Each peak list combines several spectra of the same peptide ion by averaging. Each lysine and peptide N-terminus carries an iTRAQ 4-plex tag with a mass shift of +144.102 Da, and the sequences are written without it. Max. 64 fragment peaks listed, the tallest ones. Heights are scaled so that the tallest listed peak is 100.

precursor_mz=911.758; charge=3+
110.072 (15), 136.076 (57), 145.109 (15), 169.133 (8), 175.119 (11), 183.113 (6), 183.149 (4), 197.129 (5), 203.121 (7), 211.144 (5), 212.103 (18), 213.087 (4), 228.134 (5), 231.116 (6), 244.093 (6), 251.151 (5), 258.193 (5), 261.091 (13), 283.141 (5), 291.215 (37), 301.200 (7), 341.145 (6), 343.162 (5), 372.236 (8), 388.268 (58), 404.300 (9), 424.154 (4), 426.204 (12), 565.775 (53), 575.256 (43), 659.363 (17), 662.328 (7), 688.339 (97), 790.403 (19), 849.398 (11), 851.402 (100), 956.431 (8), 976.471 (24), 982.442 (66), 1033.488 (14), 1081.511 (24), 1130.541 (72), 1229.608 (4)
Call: DNSNLYMVMEYVPGGEMFSHLR
Confidence in the match: 0.99
Chemical formula: C117[13C]3H181N30[15N]O36S3
Theoretical neutral mass: 2732.2519 Da
Matched intensity: 79%
Order not shown by the fragments: D1-N4, M9-Y11, G15-E16, F18-L21
Peak annotations:
  110.072 immonium H
  136.076 immonium Y
  145.109 cleaved tag
  169.133 internal-VP-CO
  175.119 y1
  197.129 internal-VP
  203.121 internal-MV-CO
  212.103 internal-PGG
  228.134 internal-NL
  231.116 internal-MV
  244.093 internal-GGE
  251.151 internal-HL
  261.091 internal-ME
  341.145 internal-PGGE
  424.154 internal-MEY
  565.775 y10++
  575.256 b4
  659.363 y5
  688.339 b5
  790.403 y6
  851.402 b6
  976.471 y8
  982.442 b7
  1033.488 y9
  1081.511 b8
  1130.541 y10
  1229.608 y11

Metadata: Material from Plasmodium falciparum was analysed. Fragmentation mode: HCD.